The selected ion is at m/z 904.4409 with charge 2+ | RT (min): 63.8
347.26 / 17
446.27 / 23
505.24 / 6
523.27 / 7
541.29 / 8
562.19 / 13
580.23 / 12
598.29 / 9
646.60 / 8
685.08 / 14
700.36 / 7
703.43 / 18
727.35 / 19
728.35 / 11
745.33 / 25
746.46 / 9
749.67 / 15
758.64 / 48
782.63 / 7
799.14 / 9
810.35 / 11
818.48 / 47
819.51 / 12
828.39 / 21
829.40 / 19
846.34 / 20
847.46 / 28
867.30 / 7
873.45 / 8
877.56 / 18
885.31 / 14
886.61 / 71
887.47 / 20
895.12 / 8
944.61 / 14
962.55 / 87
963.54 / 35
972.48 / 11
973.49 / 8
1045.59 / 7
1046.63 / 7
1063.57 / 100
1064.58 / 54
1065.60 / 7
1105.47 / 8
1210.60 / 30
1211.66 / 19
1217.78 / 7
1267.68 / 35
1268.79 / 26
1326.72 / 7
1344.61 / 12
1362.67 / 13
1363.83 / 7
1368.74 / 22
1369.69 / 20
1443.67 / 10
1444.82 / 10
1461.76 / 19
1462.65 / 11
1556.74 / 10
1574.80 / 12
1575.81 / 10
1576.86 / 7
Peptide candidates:
1) EYFTGFTGSN(+0.98)GTVVISK (almost certain, 99%)
Modified residues: deamidation on N10
Calculated monoisotopic mass: 1806.8676 Da
Explained intensity: 74%
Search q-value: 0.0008
Protein's organism: Butyrivibrio fibrisolvens
Measured neutral mass: 1806.867 Da
Explained peaks: 347.26 y3, 446.27 y4, 523.27 b4-H2O, 541.29 b4, 580.23 b5-H2O, 598.29 b5, 685.08 y14++, 703.43 y7, 727.35 b6-H2O, 728.35 b6-H2O isotope, 745.33 b6, 746.46 b6 isotope, 758.64 y15++, 818.48 y8, 819.51 y8 isotope, 828.39 b7-H2O, 846.34 b7, 885.31 b8-H2O, 962.55 y10, 963.54 y10 isotope, 972.48 b9-H2O, 973.49 b9-H2O isotope, 1045.59 y11-H2O, 1063.57 y11, 1064.58 y11 isotope, 1105.47 b10, 1210.60 y12, 1211.66 y12 isotope, 1267.68 y13, 1268.79 y13 isotope, 1344.61 b13-H2O, 1362.67 b13, 1363.83 b13 isotope, 1368.74 y14, 1369.69 y14 isotope, 1443.67 b14-H2O, 1461.76 b14, 1462.65 b14 isotope, 1556.74 b15-H2O, 1574.80 b15, 1575.81 b15 isotope

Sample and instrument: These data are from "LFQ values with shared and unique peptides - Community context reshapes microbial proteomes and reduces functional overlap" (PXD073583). Recorded for this sample: medium: YCFA medium. Enzyme used for proteolysis: trypsin. Fragmentation | CID. Fragment masses are of low resolution, good to about 0.5 m/z.